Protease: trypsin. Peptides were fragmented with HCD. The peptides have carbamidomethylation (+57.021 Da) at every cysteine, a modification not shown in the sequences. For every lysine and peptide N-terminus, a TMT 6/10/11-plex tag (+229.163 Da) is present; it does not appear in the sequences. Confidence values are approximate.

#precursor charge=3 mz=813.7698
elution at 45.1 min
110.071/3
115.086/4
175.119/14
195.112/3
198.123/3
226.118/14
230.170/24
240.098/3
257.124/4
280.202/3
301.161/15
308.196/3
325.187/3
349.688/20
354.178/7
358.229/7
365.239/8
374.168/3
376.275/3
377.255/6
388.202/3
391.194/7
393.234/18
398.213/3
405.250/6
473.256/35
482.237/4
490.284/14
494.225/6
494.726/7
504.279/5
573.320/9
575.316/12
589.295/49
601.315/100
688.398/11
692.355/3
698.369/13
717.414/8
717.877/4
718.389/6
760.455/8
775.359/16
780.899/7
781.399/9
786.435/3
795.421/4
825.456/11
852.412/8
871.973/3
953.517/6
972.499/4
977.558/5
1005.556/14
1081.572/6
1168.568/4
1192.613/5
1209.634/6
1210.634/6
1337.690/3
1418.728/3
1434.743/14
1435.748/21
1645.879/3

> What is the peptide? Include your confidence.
{"QDQPPPLPQQQQHLALSER": "almost certain, 99%"}

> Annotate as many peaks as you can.
601.32 -> b3, 473.26 -> b2, 230.17 -> cleaved tag, 1435.75 -> y12 M+1, 226.12 -> internal QP, 1005.56 -> b7, 1434.74 -> y12, 175.12 -> y1, 698.37 -> b4, 575.32 -> y5, 688.40 -> y6, 825.46 -> y7, 573.32 -> a3, 354.18 -> internal PQQ, 391.19 -> y3, 358.23 -> b1, 1210.63 -> y10 M+1, 953.52 -> y8, 1081.57 -> y9, 405.25 -> internal PPPL, 1209.63 -> y10, 977.56 -> a7, 504.28 -> y4, 1192.61 -> y10-NH3, 717.88 -> y12^2, 795.42 -> b5, 257.12 -> internal QQ, 482.24 -> internal PQQQ, 198.12 -> internal QP-CO, 374.17 -> y3-NH3, 110.07 -> immonium H, 195.11 -> internal PP, 308.20 -> internal PPL, 1337.69 -> y11